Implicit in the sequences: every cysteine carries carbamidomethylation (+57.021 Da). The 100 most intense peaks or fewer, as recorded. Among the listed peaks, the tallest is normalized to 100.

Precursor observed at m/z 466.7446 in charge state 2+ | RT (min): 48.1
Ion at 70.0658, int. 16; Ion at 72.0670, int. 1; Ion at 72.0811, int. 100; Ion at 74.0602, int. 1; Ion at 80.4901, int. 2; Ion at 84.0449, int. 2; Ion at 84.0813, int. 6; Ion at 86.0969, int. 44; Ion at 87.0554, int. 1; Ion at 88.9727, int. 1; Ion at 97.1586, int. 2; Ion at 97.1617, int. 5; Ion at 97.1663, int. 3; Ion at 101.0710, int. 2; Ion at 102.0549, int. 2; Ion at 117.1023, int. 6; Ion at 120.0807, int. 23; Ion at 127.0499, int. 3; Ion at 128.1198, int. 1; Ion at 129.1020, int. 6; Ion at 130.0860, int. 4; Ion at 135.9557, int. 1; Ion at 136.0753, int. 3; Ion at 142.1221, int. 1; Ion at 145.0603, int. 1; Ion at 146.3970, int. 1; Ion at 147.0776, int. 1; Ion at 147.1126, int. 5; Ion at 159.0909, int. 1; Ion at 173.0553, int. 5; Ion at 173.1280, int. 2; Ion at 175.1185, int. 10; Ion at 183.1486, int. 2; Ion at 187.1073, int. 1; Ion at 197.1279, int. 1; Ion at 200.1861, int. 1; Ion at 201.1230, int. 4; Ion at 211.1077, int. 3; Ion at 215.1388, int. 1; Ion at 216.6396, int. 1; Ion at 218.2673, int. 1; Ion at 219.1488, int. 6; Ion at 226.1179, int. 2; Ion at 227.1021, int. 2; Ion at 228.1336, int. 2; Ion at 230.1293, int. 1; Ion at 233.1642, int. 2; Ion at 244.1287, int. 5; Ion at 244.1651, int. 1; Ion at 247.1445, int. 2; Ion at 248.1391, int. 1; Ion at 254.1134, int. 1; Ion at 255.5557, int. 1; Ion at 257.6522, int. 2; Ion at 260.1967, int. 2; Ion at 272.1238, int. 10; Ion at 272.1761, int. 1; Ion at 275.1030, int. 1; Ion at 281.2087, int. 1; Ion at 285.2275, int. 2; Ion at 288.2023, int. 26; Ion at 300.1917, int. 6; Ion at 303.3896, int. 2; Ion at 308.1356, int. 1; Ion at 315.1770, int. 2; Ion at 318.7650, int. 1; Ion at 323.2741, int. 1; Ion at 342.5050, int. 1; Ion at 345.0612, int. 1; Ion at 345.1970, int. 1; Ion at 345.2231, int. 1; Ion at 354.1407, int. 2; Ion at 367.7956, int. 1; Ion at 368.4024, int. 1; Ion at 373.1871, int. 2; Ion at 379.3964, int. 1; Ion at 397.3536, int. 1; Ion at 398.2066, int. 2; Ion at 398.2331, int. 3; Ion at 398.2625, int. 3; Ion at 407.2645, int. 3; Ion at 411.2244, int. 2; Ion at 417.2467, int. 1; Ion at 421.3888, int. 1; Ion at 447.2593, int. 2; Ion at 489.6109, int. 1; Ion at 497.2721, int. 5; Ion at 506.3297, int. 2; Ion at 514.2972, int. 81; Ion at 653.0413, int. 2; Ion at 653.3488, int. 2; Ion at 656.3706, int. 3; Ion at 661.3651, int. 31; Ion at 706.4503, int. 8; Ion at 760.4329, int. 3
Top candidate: GDVFPEIR - 99%
Modified residues: none; Molecular formula: C42H65N11O13; Monoisotopic mass: 931.4763 Da; Cleavages seen: 6 of 7; Species: Schistosoma mansoni; Neutral mass: 931.475 Da
Peak identities:
70.0658	immonium P
72.0811	immonium V
84.0449	immonium E-H2O
86.0969	immonium L/I
102.0549	immonium E
120.0807	immonium F
145.0603	a2
173.0553	b2
175.1185	y1
219.1488	internal VF-CO
227.1021	internal PE
244.1287	a3
247.1445	internal VF
254.1134	b3-H2O
257.6522	y4²⁺
272.1238	b3
288.2023	y2
417.2467	y3
497.2721	y4-NH3
514.2972	y4
661.3651	y5
760.4329	y6

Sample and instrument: Sample species: Schistosoma mansoni. Peptides were generated by digestion with trypsin. The instrument in this experiment was Q Exactive HF.